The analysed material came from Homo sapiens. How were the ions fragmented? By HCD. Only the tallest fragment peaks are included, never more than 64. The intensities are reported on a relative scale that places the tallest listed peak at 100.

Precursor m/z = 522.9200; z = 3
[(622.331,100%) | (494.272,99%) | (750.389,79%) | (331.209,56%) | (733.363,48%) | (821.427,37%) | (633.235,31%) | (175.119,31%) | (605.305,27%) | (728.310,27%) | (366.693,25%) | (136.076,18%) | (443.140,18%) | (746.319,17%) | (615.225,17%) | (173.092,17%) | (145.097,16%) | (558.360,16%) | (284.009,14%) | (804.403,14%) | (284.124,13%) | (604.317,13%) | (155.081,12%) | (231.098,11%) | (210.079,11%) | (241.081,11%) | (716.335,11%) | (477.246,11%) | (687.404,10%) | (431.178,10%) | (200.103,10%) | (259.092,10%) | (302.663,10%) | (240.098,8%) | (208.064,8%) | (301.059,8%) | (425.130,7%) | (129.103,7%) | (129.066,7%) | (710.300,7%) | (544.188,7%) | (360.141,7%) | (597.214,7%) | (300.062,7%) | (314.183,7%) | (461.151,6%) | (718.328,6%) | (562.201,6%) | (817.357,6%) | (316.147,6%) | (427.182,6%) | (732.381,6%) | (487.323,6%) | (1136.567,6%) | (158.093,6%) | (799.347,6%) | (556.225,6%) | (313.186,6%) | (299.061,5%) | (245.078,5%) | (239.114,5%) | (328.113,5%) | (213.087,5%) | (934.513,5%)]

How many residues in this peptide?
The peptide is 14 residues long.

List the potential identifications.
ATEESDLAQQYGVR
ID confidence: almost certain, 99%
Other candidates: n/a

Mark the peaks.
immonium Y (136.08); a2 (145.10); b2-H2O (155.08); y1-NH3 (158.09); b2 (173.09); y1 (175.12); internal-AQ (200.10); internal-TE-H2O (213.09); internal-TE (231.10); internal-EE-H2O (241.08); internal-EE (259.09); b3-H2O (284.12); internal-LAQ (313.19); y3-NH3 (314.18); internal-SDL (316.15); y3 (331.21); internal-TEE (360.14); b4 (431.18); internal-EESD (461.15); y4-NH3 (477.25); y4 (494.27); y5-NH3 (605.31); b6-H2O (615.23); y5 (622.33); b6 (633.24); a7 (718.33); b7-H2O (728.31); y6-NH3 (733.36); b7 (746.32); y6 (750.39); b8-H2O (799.35); y7-NH3 (804.40); b8 (817.36); y7 (821.43); y8 (934.51); y10 (1136.57)

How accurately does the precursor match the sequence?
Taking 522.9180 as the calculated m/z, the error equals +3.8 ppm.

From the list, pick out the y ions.
y1, y3, y4, y5, y6, y7, y8 and y10.

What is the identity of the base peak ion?
m/z: 622.331 | Ion: y5 | Description: the last 5 residues (QYGVR), charge 1+

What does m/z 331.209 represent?
mz=331.209; ion=y3; description=the last 3 residues (GVR), charge 1+